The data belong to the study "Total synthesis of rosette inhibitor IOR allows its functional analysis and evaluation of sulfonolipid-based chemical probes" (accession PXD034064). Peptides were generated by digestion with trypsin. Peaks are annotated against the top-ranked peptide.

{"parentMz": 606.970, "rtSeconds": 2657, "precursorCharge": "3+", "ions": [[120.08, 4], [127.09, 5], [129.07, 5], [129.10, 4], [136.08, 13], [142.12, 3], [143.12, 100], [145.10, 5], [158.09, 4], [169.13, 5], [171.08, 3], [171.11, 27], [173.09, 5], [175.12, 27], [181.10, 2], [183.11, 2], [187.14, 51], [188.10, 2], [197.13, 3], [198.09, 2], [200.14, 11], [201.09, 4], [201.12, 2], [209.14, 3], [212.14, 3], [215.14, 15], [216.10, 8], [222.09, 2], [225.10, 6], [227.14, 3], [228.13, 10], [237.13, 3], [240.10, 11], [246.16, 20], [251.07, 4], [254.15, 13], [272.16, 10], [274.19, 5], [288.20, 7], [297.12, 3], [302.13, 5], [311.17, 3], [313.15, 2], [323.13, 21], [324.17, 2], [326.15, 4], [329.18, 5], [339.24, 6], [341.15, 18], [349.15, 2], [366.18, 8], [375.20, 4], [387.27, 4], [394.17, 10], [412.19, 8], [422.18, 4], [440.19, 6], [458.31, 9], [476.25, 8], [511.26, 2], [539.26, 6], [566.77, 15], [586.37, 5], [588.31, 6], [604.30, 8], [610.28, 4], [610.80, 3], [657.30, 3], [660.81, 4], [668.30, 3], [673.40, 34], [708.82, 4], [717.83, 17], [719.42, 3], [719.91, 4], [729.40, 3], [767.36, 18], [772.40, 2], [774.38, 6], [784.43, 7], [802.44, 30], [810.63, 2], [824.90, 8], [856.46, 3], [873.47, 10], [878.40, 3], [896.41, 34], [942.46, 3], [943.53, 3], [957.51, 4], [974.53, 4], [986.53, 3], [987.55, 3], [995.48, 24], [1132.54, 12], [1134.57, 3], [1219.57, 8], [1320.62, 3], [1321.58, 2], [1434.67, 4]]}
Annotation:
| m/z | ion |
|---|---|
| 175.12 | y(1) +R |
| 246.16 | y(2) +A |
| 375.20 | y(3) +E |
| 188.10 | y(3)^2 |
| 476.25 | y(4) +T |
| 604.30 | y(5) +Q |
| 767.36 | y(6) +Y |
| 896.41 | y(7) +E |
| 995.48 | y(8) +V |
| 1132.54 | y(9) +H |
| 566.77 | y(9)^2 |
| 1219.57 | y(10) +S |
| 610.28 | y(10)^2 |
| 1320.62 | y(11) +T |
| 660.81 | y(11)^2 |
| 1434.67 | y(12) +N |
| 717.83 | y(12)^2 |
| 774.38 | y(13)^2 +I |
| 824.90 | y(14)^2 +T |
| 171.11 | b(2) +GI |
| 272.16 | b(3) +T |
| 158.09 | y(1)-NH3 |
| 878.40 | y(7)-H2O |
| 440.19 | y(7)-NH3^2 |
| 254.15 | b(3)-H2O |
| 143.12 | a(2) |
| 173.09 | int. EA-CO |
| 187.14 | int. IT-CO |
| 197.13 | int. IT-H2O |
| 198.09 | int. NT-H2O |
| 200.14 | int. IN-CO |
| 201.09 | int. EA |
| 209.14 | int. HV-CO |
| 215.14 | int. IT |
| 216.10 | int. NT |
| 225.10 | int. SH |
| 228.13 | int. IN |
| 237.13 | int. HV |
| 302.13 | int. TEA |
| 311.17 | int. TIN-H2O |
| 324.17 | int. SHV |
| 326.15 | int. TSH |
| 329.18 | int. TIN |
| 366.18 | int. HVE |
| 136.08 | immonium Y |
Peptide: GITINTSHVEYQTEAR [99%]
Chemical formula: C77H123N23O28
Calculated monoisotopic mass: 1817.8908 Da
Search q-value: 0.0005
Species: Echinicola pacifica
Residues whose order the peaks leave open: G1-I2